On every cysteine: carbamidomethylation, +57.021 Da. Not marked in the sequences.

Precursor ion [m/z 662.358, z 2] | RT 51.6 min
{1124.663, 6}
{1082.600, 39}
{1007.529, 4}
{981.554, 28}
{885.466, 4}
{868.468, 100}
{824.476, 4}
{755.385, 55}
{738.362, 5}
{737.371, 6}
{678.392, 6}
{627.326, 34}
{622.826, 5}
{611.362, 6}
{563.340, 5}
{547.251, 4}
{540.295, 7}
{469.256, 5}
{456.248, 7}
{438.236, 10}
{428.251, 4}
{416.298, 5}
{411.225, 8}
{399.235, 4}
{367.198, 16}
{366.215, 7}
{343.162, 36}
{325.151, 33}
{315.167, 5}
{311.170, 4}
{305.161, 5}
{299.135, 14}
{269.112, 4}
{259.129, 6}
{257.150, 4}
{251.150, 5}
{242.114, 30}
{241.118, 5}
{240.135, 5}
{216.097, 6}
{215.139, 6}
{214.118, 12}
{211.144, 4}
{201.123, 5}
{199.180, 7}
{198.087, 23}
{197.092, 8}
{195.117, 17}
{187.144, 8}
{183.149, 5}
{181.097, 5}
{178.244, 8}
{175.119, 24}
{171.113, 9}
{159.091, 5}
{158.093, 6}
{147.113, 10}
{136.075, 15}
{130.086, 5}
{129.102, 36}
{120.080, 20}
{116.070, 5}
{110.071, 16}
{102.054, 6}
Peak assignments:
- 175.119: y1
- 469.256: y3
- 540.295: y4
- 627.326: y5
- 755.385: y6
- 868.468: y7
- 981.554: y8
- 1082.600: y9
- 242.114: b2
- 343.162: b3
- 456.248: b4
- 158.093: y1-NH3
- 305.161: y2-NH3
- 737.371: y6-H2O
- 738.362: y6-NH3
- 325.151: b3-H2O
- 438.236: b4-H2O
- 214.118: a2
- 315.167: a3
- 428.251: a4
- 187.144: internal TI-CO
- 198.087: internal NT-H2O
- 215.139: internal TI
- 216.097: internal NT
- 120.080: F immonium
Top hit: [Delta:H(2)C(2)]-TNTILQSAFFR
Chance of being right: 0.75
Observed mass: 1322.701 Da

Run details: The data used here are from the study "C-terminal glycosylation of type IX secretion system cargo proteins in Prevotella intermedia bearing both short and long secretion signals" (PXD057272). Taxonomy: Prevotella intermedia ATCC 25611 = DSM 20706. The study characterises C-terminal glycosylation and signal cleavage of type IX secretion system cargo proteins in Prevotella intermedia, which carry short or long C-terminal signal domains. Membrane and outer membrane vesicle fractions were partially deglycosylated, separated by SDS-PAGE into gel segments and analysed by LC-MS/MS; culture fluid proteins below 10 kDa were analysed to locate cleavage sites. Sample details: strain: ATCC 25611; medium: brain-heart infusion and tryptic soy broth with hemin, vitamin K and cysteine; time: 24 h growth. Protease used: trypsin. Mass spectrometer: Orbitrap Fusion Lumos.